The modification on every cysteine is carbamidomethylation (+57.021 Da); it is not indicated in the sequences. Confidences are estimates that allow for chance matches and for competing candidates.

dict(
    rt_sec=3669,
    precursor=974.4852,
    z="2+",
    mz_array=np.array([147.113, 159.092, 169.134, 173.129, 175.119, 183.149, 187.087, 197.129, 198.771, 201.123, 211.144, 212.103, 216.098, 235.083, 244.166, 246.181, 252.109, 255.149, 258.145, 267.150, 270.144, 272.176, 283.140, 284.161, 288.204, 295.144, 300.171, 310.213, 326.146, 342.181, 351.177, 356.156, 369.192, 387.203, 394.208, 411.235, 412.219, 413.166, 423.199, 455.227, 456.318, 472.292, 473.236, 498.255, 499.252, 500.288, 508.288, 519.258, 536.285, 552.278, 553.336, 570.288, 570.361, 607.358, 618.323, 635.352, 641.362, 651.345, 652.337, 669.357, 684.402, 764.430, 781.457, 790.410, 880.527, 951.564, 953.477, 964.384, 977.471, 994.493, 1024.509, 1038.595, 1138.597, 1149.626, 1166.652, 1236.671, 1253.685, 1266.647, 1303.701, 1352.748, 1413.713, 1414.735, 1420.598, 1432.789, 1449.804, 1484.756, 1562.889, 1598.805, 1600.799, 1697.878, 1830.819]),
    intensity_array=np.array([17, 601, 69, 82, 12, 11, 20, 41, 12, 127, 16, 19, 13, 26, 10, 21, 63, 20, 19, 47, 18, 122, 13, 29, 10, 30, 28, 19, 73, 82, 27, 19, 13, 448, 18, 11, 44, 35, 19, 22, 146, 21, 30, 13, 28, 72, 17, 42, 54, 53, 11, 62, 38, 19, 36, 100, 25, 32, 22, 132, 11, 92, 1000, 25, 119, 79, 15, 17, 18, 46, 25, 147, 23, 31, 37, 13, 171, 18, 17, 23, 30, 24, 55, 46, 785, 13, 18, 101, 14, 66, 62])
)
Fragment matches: 175.119 [y1 +R]; 288.204 [y2 +L]; 790.410 [y6]; 953.477 [y7 +Y]; 1024.509 [y8 +A]; 252.109 [b2 +NH]; 351.177 [b3 +V]; 498.255 [b9++]; 235.083 [b2-NH3]
Best candidate: NHVNAFQLAYPEFELR (confidence 90%)
Theoretical neutral mass: 1946.9639 Da
Precursor mass error: -4.1 ppm
Source protein: DUF2156 domain-containing protein (FUT82_09750, A0A0B7GVK1)
Residues: 143-158
Measured neutral mass: 1946.956 Da
Residues the ladder does not order: N1-H2, N4-L8, P11-E14
Probable co-eluting peptide: TVWIPVSQSAVPNNPIVK (2+, m/z 975.05): 147.113 [y1]; 201.123 [b2]; 246.181 [y2]; 387.203 [b3]; 456.318 [y4]; 500.288 [b4]; 570.361 [y5]; 684.402 [y6]; 781.457 [y7]; 880.527 [y8]; 951.564 [y9]; 1038.595 [y10]; 1166.652 [y11]; 1253.685 [y12]; 1352.748 [y13]; 1449.804 [y14]; 1562.889 [y15]

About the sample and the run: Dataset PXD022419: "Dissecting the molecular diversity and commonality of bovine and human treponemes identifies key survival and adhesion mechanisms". Experimental condition: organism: Treponema phagedenis; material: cell pellet. Digestion of the proteins employed trypsin. MS used: Q Exactive.